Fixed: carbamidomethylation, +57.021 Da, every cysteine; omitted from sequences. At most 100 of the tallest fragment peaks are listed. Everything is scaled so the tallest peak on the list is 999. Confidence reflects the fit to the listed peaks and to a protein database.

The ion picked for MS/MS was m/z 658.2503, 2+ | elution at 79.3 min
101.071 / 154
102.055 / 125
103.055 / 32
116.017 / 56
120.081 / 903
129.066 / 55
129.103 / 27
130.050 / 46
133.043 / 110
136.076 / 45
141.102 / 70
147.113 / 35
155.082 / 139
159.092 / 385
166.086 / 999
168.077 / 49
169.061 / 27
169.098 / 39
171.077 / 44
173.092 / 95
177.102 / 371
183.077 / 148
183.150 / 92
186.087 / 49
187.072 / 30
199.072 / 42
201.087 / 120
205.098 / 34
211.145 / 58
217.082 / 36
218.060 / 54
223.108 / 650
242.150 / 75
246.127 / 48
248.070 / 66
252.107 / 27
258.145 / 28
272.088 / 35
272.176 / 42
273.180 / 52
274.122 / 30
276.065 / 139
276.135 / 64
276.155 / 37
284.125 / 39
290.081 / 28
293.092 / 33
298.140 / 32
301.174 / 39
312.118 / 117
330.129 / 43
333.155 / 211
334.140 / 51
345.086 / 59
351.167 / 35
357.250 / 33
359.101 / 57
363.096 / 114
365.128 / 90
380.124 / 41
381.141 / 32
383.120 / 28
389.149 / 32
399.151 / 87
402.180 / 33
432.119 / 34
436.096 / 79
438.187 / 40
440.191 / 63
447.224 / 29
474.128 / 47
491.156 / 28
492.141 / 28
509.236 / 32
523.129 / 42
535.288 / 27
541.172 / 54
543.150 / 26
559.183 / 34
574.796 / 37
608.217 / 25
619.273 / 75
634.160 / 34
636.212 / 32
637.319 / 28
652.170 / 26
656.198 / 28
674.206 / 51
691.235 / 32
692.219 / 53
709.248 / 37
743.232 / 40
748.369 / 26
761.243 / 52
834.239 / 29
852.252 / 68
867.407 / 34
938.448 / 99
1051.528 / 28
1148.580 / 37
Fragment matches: 166.086 y1 | 120.081 imm F | 223.108 y2 | 333.155 y3-H2O | 101.071 imm Q | 183.077 b2-H2O | 276.065 int. CD | 102.055 a1 | 201.087 b2 | 312.118 b3-H2O | 363.096 int. SCD | 133.043 imm C(cam) | 173.092 a2 | 399.151 b4-H2O | 436.096 int. CDC | 242.150 int. LQ | 852.252 b7 | 248.070 int. SC | 345.086 int. SCD-H2O | 692.219 b6 | 674.206 b6-H2O | 334.140 y3-NH3 | 186.087 int. QG | 246.127 int. CL-CO | 330.129 b3 | 199.072 int. ES-H2O | 523.129 int. SCDC | 217.082 int. ES | 351.167 y3 | 559.183 b5-H2O | 205.098 y2-H2O | 402.180 int. CLQ | 389.149 int. DCL | 274.122 int. CL | 447.224 y4-NH3 | 834.239 b7-H2O | 492.141 int. ESCD
Match: EAESCDCLQGF
Confidence: 99%
Could also be: none
Precursor error: +0.3 ppm | Share of listed intensity explained: 59% | Cleavages seen: 7 of 10

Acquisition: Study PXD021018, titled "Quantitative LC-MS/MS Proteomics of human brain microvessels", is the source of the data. In terms of species, the sample is from Homo sapiens. Conditions of this sample: material: brain microvessels; extract: tryptic peptides (FASP). enzyme=trypsin. Which instrument and fragmentation? Q Exactive HF and HCD.